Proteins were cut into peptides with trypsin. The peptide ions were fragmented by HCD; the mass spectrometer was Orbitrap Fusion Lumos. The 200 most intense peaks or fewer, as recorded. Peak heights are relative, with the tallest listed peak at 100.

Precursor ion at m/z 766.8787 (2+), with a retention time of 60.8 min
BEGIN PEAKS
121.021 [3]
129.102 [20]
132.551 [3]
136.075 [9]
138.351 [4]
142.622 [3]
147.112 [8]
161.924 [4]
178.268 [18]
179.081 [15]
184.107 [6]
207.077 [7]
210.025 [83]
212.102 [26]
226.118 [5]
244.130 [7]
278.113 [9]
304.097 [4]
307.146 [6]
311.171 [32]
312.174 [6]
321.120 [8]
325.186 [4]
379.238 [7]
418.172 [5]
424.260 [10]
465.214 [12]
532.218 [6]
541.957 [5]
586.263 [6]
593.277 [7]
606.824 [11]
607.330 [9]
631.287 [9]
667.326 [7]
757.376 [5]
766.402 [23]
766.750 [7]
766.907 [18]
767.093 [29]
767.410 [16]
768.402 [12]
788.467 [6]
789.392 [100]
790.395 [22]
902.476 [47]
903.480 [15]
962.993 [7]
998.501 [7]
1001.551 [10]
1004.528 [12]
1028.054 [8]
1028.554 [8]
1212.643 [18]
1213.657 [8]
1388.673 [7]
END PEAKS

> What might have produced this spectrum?
[+43.0058]-YNPNVLPVQC[+57.0215]TGK
Conf.: 90%
Other candidates: none found

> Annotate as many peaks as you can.
ion	m/z
y1	147.112
y4	465.214
y5	593.277
y7	789.392
y8	902.476
y9	1001.551
y11	1212.643
y11^2	606.824
b1	207.077
b2	321.120
b3	418.172
b4	532.218
b5	631.287
y1-18	129.102
b2-17	304.097
a1	179.081
int NP-28	184.107
int NP	212.102
int PNV	311.171
int PVQ	325.186
int PVQC[+57.0215]T	586.263
immonium Y	136.075
int PNV+i	312.174
y11^2+i	607.330
y7+i	790.395
y8+i	903.480
y11+i	1213.657

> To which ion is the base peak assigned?
m/z 789.392: y7, the last 7 residues (PVQCTGK), charge 1+.

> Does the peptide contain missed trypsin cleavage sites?
Zero.

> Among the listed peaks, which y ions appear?
y1, y4, y5, y7, y8, y9 and y11.

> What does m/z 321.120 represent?
Assignment for m/z 321.120: b2, i.e. the first 2 residues (YN), charge 1+.